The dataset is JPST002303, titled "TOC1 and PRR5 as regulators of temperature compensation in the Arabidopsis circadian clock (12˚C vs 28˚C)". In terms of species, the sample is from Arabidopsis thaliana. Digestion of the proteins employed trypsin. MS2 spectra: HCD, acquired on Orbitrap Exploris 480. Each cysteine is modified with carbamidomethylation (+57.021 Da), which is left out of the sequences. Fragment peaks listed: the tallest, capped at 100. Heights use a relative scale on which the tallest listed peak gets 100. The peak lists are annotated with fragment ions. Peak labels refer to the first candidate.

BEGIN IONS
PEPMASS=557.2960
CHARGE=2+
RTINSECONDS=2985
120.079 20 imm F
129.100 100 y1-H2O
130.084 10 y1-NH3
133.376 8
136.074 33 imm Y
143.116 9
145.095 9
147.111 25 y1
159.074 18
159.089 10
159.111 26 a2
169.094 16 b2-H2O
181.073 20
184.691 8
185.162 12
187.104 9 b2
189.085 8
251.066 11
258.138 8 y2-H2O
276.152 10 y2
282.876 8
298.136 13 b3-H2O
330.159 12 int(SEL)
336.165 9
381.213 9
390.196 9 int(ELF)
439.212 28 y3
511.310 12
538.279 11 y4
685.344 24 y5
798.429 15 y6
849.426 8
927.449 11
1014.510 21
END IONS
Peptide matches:
1) VSELFVYEK 99%
Modified residues: none; Monoisotopic mass: 1112.5754 Da; Share of listed intensity explained: 66%; Bonds covered: 7 of 8